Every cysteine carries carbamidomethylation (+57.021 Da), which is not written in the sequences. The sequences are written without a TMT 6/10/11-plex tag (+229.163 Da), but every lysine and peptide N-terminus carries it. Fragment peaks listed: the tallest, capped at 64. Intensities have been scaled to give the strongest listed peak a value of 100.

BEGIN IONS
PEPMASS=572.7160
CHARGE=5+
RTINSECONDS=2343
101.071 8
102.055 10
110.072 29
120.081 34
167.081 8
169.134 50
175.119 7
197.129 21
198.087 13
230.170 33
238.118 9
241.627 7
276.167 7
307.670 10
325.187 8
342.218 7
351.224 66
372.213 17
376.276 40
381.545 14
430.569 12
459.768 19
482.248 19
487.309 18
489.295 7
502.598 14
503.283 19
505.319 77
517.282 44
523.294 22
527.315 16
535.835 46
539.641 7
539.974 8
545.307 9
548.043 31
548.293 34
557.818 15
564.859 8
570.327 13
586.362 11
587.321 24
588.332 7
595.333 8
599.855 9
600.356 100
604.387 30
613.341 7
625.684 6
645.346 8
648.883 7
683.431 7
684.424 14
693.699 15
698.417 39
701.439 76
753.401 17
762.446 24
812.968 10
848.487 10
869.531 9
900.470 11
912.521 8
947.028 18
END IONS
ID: ASEPVKEPVQTAQS[Phospho]PAPVEK, 0.99
Calculated monoisotopic mass: 2858.5399 Da; Matched intensity: 58%; Bond coverage: 14 of 19; Protein match: SR-related and CTD-associated factor 8 (Scaf8, Q6DID3); Position in protein: 604-623; Precursor neutral mass: 2858.544 Da
Peaks accounted for: y1+ 376.276, y2+ 505.319, y3+ 604.387, y4+ 701.439, y4++ 351.224, y6+ 869.531, b3+ 517.282, b6++ 535.835, b7++ 600.356, b8++ 648.883, b9++ 698.417, b10++ 762.446, b11++ 812.968, b12++ 848.487, b13++ 912.521, y2-H2O+ 487.309, y4-H2O+ 683.431, y4-H2O++ 342.218, b14-H3PO4++ 947.028, int(PV-CO) 169.134, int(PV) 197.129, int(PVQ) 325.187, immonium Q 101.071, immonium E 102.055, intact tag 230.170

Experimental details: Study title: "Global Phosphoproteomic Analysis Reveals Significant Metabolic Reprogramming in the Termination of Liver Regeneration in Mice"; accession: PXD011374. The sample was prepared from Mus musculus. Sample details: material: liver; extract: phosphopeptides (IMAC enrichment). Proteins were digested with trypsin. Spectra were acquired by HCD fragmentation; the instrument was Q Exactive Plus.